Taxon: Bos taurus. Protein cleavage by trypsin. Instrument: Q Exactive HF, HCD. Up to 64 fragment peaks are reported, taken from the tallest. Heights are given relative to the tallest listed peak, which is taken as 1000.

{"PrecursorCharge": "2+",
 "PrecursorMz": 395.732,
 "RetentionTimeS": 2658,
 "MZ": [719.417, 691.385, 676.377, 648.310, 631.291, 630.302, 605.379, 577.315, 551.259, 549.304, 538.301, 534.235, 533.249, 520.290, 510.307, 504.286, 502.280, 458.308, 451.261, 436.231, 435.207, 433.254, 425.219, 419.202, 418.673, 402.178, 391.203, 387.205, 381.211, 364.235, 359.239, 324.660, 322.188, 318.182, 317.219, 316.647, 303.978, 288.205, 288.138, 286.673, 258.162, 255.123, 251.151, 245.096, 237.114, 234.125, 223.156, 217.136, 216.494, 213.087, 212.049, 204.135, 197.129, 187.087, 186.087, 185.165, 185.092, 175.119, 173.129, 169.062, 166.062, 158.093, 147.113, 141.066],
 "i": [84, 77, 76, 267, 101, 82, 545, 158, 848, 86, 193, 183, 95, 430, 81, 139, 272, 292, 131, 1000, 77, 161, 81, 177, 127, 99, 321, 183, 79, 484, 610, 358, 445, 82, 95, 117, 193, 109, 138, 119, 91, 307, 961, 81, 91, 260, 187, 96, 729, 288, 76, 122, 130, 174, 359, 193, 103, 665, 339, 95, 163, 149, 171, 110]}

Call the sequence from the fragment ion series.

The precursor has m/z 395.732 and charge 2+, which gives a neutral mass of 789.449 Da.

y fragments, read from the C-terminus, starting with one water and one proton (19.018):
y1 175.119: +156.101 = R
y2 288.205: +113.086 = L/I
y3 359.239: +71.034 = A
y4 458.308: +99.069 = V
y5 605.379: +147.071 = F
y6 719.417: +114.038 = N
Taking the last y ion from MH+ leaves 71.04 = A

The matching sequence is ANFVAIR, which has a calculated mass of 789.450 Da. The masses do not tell L from I, so that choice is not read from the ladders.

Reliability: 0.99
Fragment assignments: 158.09 [a2], 169.06 [b2-17], 175.12 [y1], 186.09 [b2], 288.21 [y2], 359.24 [y3], 458.31 [y4], 605.38 [y5], 719.42 [y6]